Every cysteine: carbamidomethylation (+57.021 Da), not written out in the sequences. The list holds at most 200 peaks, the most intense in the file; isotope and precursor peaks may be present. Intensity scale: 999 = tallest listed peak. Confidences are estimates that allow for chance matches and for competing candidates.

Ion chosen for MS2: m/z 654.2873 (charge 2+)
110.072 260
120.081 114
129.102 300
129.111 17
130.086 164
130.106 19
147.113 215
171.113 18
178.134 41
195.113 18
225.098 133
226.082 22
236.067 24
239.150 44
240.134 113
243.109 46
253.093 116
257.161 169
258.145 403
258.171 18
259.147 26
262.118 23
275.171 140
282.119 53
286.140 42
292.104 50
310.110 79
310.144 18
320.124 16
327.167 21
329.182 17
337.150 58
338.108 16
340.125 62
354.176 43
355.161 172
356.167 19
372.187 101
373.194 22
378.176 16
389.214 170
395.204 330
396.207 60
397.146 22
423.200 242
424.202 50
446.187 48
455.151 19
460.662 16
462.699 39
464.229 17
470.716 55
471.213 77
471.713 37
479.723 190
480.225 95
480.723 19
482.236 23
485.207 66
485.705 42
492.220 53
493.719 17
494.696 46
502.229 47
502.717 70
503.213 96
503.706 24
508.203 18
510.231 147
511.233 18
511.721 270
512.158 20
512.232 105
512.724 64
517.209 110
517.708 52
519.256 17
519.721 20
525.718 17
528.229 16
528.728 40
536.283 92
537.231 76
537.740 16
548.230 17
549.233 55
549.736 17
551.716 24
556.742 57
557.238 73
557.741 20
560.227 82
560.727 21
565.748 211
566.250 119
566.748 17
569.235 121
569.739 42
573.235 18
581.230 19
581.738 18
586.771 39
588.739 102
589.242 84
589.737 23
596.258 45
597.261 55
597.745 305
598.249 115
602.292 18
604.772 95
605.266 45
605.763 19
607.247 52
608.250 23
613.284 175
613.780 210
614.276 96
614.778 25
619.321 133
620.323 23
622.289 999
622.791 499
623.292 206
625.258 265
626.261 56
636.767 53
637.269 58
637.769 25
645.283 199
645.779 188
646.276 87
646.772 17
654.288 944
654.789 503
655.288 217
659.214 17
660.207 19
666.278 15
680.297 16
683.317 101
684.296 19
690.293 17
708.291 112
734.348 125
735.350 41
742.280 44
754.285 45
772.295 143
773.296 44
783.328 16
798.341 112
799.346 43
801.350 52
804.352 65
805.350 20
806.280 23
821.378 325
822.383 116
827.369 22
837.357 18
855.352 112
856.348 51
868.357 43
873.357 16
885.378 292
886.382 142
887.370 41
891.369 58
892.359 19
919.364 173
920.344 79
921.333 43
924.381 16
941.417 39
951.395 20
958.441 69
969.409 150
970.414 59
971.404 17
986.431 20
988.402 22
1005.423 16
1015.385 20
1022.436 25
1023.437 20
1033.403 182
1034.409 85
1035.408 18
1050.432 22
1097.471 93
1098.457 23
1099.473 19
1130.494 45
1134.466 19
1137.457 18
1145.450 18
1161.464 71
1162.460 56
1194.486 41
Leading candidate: IGDHSDM[Oxidation]FNQK
Match confidence: near certain
Mods: oxidation on M7
Theoretical neutral mass: 1306.5612 Da
Precursor error: -0.9 ppm
Intensity explained: 77%
From protein: Glucokinase regulatory protein (GCKR, Q14397)
Protein positions: 365-375
Organism: Homo sapiens
Order taken from the database: none
Assigned peaks:
622.289: p-CH4SO(2+)
654.288: p(2+)
654.789: p(2+) M+1
622.791: p-CH4SO(2+) M+1
258.145: a3
395.204: a4
821.378: y7-CH4SO
597.745: y10(2+)
129.102: y1-H2O
885.378: y7
511.721: y8(2+)
625.258: b6
110.072: imm. H
423.200: b4
655.288: p(2+) M+2
147.113: y1
565.748: y10-CH4SO(2+)
623.292: p-CH4SO(2+) M+2
645.283: p-H2O(2+)
479.723: y8-CH4SO(2+)
645.779: p-H2O(2+) M+1
1033.403: b9
919.364: b8
389.214: y3
257.161: y2-H2O
130.086: y1-NH3
969.409: b9-CH4SO
510.231: b5
772.295: b7
886.382: y7 M+1
275.171: y2
619.321: y5-CH4SO
225.098: int HS
734.348: y6-CH4SO
569.235: y9(2+)
566.250: y10-CH4SO(2+) M+1
253.093: int DH
822.383: y7-CH4SO M+1
598.249: y10(2+) M+1
120.081: imm. F
798.341: y6
708.291: b7-CH4SO
517.209: b9(2+)
588.739: y10-H2O(2+)
683.317: y5
372.187: y3-NH3
503.213: y8-NH3(2+)
480.225: y8-CH4SO(2+) M+1
1097.471: b10-CH4SO
536.283: y4
646.276: p-H2O(2+) M+2
1034.409: b9 M+1
589.242: y10-H2O(2+) M+1
560.227: y9-H2O(2+)
1161.464: b10
502.717: y8-H2O(2+)
958.441: y8-CH4SO
340.125: int DHS
396.207: a4 M+1
970.414: b9-CH4SO M+1
891.369: a8
626.261: b6 M+1
1162.460: b10 M+1
597.261: a6
492.220: b5-H2O
607.247: b6-H2O
517.708: b9(2+) M+1
424.202: b4 M+1
243.109: int NQ
754.285: b7-H2O
1130.494: y10-CH4SO
773.296: b7 M+1
868.357: y7-NH3
799.346: y6 M+1
569.739: y9(2+) M+1
286.140: b3
735.350: y6-CH4SO M+1
1194.486: y10
259.147: a3 M+1
1022.436: y8
262.118: int FN
482.236: a5
608.250: b6-H2O M+1
620.323: y5-CH4SO M+1
397.146: int GDHS
373.194: y3-NH3 M+1
560.727: y9-H2O(2+) M+1
1023.437: y8 M+1
130.106: y1-H2O M+1
455.151: int DHSD
581.230: b10(2+)
480.723: y8-CH4SO(2+) M+2
511.233: b5 M+1
171.113: b2
1035.408: b9 M+2
508.203: b9-H2O(2+)
1137.457: y9
646.772: p-H2O(2+) M+3
566.748: y10-CH4SO(2+) M+2
519.256: y4-NH3

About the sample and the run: In terms of species, the sample is from Homo sapiens. The technique used to fragment the peptides was HCD.